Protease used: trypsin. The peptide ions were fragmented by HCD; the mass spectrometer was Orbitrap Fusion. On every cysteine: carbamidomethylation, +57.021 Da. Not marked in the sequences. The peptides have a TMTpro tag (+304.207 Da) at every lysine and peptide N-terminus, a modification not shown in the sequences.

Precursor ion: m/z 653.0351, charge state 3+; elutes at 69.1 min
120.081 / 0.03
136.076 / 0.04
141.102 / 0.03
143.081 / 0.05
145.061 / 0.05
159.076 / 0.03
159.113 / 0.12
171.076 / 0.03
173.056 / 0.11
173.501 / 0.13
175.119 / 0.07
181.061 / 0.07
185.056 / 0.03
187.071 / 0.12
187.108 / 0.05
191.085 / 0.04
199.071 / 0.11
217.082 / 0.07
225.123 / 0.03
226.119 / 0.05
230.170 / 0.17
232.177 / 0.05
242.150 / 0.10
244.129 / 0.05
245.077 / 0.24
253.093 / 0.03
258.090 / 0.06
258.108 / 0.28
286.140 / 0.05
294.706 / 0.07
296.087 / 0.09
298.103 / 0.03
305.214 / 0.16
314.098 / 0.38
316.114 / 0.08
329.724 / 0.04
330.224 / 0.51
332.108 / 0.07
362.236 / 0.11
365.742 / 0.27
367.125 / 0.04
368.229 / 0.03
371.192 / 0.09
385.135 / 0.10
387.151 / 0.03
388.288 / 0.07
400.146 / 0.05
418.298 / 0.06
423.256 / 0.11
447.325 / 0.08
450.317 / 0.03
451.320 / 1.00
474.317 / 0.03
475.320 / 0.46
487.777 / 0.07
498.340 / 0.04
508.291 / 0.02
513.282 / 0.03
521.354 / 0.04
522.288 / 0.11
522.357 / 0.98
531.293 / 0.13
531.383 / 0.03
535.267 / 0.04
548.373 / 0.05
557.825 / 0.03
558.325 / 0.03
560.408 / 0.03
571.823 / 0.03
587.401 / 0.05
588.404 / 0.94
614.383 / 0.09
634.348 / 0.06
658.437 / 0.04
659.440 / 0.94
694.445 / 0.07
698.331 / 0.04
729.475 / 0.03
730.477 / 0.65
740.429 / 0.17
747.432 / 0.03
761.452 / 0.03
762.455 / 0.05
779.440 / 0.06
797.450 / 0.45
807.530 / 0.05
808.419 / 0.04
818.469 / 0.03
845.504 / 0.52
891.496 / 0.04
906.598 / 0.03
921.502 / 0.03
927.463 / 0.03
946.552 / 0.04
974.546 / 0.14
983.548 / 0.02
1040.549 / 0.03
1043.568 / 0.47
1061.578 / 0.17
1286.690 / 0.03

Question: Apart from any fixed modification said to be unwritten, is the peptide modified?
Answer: Nope.

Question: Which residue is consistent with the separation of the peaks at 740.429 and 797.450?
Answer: Delta = 57.021; match: glycine (G) (residue mass 57.021).

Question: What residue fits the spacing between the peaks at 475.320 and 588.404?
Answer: Spacing 113.084 -> leucine or isoleucine (L/I), residue mass 113.084.

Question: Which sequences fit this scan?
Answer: GILAADESVGSMAK 99%

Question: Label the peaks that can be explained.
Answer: 143.08 is internal AA, 145.06 is internal GS, 159.08 is internal AD-CO, 159.11 is internal SV-CO, 187.07 is internal AD, 187.11 is internal SV, 199.07 is internal ES-H2O, 217.08 is internal ES, 226.12 is internal SVG-H2O, 244.13 is internal SVG, 245.08 is internal DE, 258.11 is internal AAD, 298.10 is internal ADE-H2O, 305.21 is tag ion, 314.10 is internal DES-H2O, 316.11 is internal ADE, 332.11 is internal DES, 362.24 is b1, 371.19 is internal LAAD, 387.15 is internal AADE, 447.33 is a2, 451.32 is y1, 475.32 is b2, 522.36 is y2, 560.41 is a3, 588.40 is b3, 659.44 is b4, 730.48 is b5, 740.43 is y4, 779.44 is y5-H2O, 797.45 is y5, 845.50 is b6, 946.55 is a7, 974.55 is b7, 983.55 is y7, 1043.57 is b8-H2O, 1061.58 is b8, 1286.69 is b11-H2O

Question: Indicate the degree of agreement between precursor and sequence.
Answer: By calculation the m/z is 653.0355, which means an error of -0.6 ppm.